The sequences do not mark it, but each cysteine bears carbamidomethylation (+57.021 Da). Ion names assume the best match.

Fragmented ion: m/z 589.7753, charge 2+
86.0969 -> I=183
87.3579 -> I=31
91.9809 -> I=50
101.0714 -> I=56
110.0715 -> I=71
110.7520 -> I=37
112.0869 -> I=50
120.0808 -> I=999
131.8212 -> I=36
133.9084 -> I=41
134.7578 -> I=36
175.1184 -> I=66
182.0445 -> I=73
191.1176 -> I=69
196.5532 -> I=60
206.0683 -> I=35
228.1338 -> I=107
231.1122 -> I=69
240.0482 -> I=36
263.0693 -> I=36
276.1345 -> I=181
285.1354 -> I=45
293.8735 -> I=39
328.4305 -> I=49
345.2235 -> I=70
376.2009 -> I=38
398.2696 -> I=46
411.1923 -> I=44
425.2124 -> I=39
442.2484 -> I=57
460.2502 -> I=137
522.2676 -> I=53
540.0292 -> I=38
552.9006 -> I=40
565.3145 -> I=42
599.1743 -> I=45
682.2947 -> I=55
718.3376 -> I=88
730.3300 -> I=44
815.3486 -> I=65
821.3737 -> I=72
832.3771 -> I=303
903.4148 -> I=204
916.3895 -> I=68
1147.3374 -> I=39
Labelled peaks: 120.0808 (imm F) | 832.3771 (y7+) | 903.4148 (y8+) | 276.1345 (b3+) | 460.2502 (y4+) | 718.3376 (y6+) | 345.2235 (y3+) | 175.1184 (y1+) | 815.3486 (y7-NH3+) | 101.0714 (a2+) | 112.0869 (imm R-NH3)
Call: GAFANEEDVAR
ID confidence: firm, 99%
Elemental formula: C49H75N15O19; Monoisotopic mass: 1177.5364 Da; Mass error: -0.3 ppm; Explained intensity: 55%; From protein: Microsomal glutathione S-transferase 1 (MGST1, A0A671VD98); Protein's organism: Sparus aurata; Observed mass: 1177.536 Da

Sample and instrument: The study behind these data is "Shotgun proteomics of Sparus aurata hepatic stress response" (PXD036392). This sample is of Sparus aurata origin. The sample: material: liver; trial: net handling; time: 45 days. Cleaved with trypsin. Instrument | Q Exactive.